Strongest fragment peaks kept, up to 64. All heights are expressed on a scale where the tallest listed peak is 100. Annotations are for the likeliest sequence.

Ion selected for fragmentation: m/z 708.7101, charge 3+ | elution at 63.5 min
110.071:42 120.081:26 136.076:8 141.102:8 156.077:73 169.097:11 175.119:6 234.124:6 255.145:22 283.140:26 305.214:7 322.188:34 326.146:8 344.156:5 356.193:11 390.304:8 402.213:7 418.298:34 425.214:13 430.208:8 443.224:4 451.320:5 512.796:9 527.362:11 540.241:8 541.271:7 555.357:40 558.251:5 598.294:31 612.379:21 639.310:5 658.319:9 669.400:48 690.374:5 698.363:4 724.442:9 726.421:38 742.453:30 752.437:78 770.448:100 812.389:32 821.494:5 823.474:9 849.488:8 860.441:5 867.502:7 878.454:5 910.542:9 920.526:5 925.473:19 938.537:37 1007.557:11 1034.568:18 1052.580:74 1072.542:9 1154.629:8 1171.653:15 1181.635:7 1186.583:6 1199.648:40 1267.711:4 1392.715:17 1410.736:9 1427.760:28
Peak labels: 156.08 -> y1+ | 255.15 -> y2+ | 356.19 -> y3+ | 541.27 -> y6+ | 598.29 -> y7+ | 812.39 -> y9+ | 925.47 -> y10+ | 1072.54 -> y11+ | 1186.58 -> y12+ | 418.30 -> b1+ | 555.36 -> b2+ | 612.38 -> b3+ | 669.40 -> b4+ | 770.45 -> b5+ | 867.50 -> b6+ | 938.54 -> b7+ | 1052.58 -> b8+ | 1199.65 -> b9+ | 1427.76 -> b11+ | 752.44 -> b5-H2O+ | 849.49 -> b6-H2O+ | 920.53 -> b7-H2O+ | 1034.57 -> b8-H2O+ | 1181.64 -> b9-H2O+ | 1410.74 -> b11-NH3+ | 390.30 -> a1+ | 527.36 -> a2+ | 742.45 -> a5+ | 910.54 -> a7+ | 1171.65 -> a9+ | 141.10 -> internal PA-CO | 169.10 -> internal PA | 283.14 -> internal PAN | 430.21 -> internal PANF | 658.32 -> internal PANFLD | 110.07 -> imm H | 120.08 -> imm F | 305.21 -> whole tag
First choice: [TMTpro]-LHGGTPANFLDVGGGATVH 0.99
Mods: a TMTpro tag on the N-terminus
Monoisotopic mass: 2123.1084 Da
Share of listed intensity explained: 80%
Cleavages seen: 16 of 18
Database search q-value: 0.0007
From protein: Succinate--CoA ligase [ADP-forming] subunit beta, mitochondrial (Sucla2, A0A8I6A1U8)
Specificity: one end was not made by the enzyme
Residues whose order the peaks leave open: G14-A16

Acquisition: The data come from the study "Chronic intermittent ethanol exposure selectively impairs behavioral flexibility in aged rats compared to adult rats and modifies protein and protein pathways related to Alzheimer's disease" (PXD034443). Organism: Rattus norvegicus. Recorded for this sample: material: hippocampus; time: aged (70 weeks old at start); tmt mix: ethanol gavage and water gavage rats; fraction: 17. The proteins underwent trypsin digestion. Which instrument? Q Exactive HF.